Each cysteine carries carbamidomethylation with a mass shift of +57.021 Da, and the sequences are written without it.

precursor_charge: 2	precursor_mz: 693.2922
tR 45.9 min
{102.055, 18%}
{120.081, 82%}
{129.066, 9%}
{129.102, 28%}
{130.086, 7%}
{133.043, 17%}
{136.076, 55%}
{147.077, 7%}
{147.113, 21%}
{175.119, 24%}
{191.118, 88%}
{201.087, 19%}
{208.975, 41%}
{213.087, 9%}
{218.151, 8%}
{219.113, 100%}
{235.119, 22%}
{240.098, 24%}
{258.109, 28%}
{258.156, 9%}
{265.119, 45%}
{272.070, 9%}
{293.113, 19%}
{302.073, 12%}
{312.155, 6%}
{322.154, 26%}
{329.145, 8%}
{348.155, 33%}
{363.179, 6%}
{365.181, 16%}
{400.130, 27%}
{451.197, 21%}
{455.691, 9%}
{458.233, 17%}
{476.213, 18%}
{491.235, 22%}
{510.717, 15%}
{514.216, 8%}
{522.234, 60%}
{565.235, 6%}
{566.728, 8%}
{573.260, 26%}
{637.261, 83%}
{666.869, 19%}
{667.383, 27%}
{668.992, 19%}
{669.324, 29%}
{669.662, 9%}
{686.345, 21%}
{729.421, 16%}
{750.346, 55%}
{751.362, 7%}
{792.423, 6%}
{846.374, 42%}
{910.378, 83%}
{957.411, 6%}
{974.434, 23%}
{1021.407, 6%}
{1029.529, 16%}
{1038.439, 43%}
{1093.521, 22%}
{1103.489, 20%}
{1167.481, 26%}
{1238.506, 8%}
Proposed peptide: FAEQCLDAEM[Oxidation]R
ID confidence: near certain
Chemical formula: C56H88N16O21S2; Error: -3.8 ppm; Explained intensity: 64%; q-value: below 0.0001
Annotation:
102.06 → imm. E
120.08 → imm. F
133.04 → imm. C(cam)
175.12 → y1
191.12 → a2
201.09 → internal AE
219.11 → b2
240.10 → internal EQ-H2O
258.11 → internal EQ
258.16 → y2-CH4SO
322.15 → y2
329.15 → internal AEQ
348.16 → b3
451.20 → y3
455.69 → y7^2
458.23 → y4-CH4SO
476.21 → b4
510.72 → y8-H2O^2
522.23 → y4
573.26 → y5-CH4SO
637.26 → y5
686.35 → y6-CH4SO
750.35 → y6
846.37 → y7-CH4SO
910.38 → y7
974.43 → y8-CH4SO
1021.41 → y8-NH3
1038.44 → y8
1167.48 → y9
1238.51 → y10

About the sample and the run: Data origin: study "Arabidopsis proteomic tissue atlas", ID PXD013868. The sample derives from Arabidopsis thaliana. Sample details: strain: Columbia-0; genotype: wild type. Proteins were digested with trypsin. The instrument was Q Exactive HF, and the fragmentation method was HCD.